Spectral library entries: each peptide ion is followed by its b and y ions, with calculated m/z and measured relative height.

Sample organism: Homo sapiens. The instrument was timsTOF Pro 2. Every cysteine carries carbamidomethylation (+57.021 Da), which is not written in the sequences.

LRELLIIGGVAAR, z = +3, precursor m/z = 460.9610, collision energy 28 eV
(399.24,236) b3
(416.26,377) y4
(473.28,686) y5
(530.30,999) y6
(625.40,713) b5
(643.39,295) y7
(738.49,377) b6
(756.47,477) y8
(851.57,350) b7
(965.61,486) b9

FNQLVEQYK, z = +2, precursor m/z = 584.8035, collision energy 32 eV
(310.18,875) y2
(390.18,703) b3
(438.23,668) y3
(503.26,558) b4
(567.28,999) y4
(666.35,393) y5
(779.43,792) y6
(907.49,668) y7

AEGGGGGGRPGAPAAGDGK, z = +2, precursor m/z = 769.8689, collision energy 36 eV
(376.18,999) y4
(486.19,915) b7
(615.31,946) y7
(699.32,873) b9
(840.42,831) y10
(1092.52,652) b14
(1163.56,873) b15
(1335.60,579) b17

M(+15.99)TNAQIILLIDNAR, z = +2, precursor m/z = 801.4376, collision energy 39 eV
(475.23,999) y4
(562.23,624) b5
(588.31,905) y5
(701.39,668) y6
(814.48,531) y7
(901.48,531) b8
(927.56,337) y8
(1040.65,568) y9

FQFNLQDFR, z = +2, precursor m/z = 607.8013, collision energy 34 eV
(276.13,395) b2
(322.19,498) y2
(423.20,280) b3
(437.21,344) y3
(565.27,196) y4
(650.33,405) b5
(678.36,337) y5
(792.40,337) y6
(893.42,244) b7
(939.47,999) y7
(1067.53,370) y8

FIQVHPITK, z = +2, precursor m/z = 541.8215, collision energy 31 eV
(361.24,597) y3
(389.22,420) b3
(458.30,696) y4
(488.29,420) b4
(595.36,304) y5
(625.35,226) b5
(694.42,293) y6
(722.40,325) b6
(822.48,999) y7
(835.48,244) b7
(935.57,438) y8
(936.53,205) b8

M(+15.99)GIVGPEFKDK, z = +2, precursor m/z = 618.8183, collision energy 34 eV
(318.15,999) b3
(390.23,399) y3
(417.22,552) b4
(474.24,564) b5
(537.30,415) y4
(763.40,342) y6
(820.42,359) y7
(919.49,222) y8
(1089.59,222) y10
(1090.52,254) b10

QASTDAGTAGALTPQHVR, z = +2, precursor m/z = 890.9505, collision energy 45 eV
(636.36,513) y5
(737.41,579) y6
(850.49,460) y7
(978.55,683) y9
(1044.50,999) b12
(1150.63,572) y11
(1606.78,519) b17

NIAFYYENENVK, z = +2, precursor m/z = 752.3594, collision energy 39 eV
(228.13,839) b2
(299.17,999) b3
(446.24,544) b4
(603.31,400) y5
(609.30,212) b5
(732.35,909) y6
(895.42,717) y7
(901.41,372) b7
(1058.48,768) y8
(1205.55,180) y9
(1276.58,462) y10

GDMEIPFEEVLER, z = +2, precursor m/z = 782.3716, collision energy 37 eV
(304.10,324) b3
(433.14,753) b4
(516.31,253) y4
(546.22,428) b5
(645.36,240) y5
(774.40,165) y6
(1018.52,999) y8
(1048.43,217) b9
(1131.60,182) y9
(1147.50,302) b10
(1260.58,246) b11

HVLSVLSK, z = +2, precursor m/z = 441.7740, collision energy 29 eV
(234.14,372) y2
(237.13,734) b2
(347.23,764) y3
(350.22,658) b3
(437.25,999) b4
(446.30,163) y4
(533.33,494) y5
(536.32,744) b5
(646.41,872) y6
(649.40,423) b6
(736.44,484) b7
(745.48,606) y7

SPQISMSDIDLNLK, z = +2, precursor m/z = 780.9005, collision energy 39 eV
(313.15,999) b3
(426.23,977) b4
(602.35,496) y5
(715.43,933) y6
(830.46,160) y7
(917.49,627) y8
(1048.53,693) y9
(1074.48,416) b10
(1135.57,248) y10
(1414.69,729) b13

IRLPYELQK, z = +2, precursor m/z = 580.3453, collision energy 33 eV
(383.28,693) b3
(772.44,999) b6
(885.52,346) b7
(890.50,653) y7
(1013.58,403) b8

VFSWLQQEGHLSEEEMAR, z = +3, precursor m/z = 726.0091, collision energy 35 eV
(247.14,294) b2
(334.18,457) b3
(377.20,419) y3
(506.24,130) y4
(551.25,348) y9++
(579.76,373) y10++
(633.34,365) b5
(635.28,194) y5
(644.29,455) y11++
(663.34,245) b11++
(708.31,912) y12++
(761.40,296) b6
(764.32,616) y6
(772.34,570) y13++
(828.89,332) y14++
(851.36,174) y7
(921.93,204) y15++
(964.44,393) y8
(965.44,999) y16++
(965.94,549) b16++
(1018.50,296) b8
(1038.98,639) y17++
(1158.52,210) y10
(1287.56,215) y11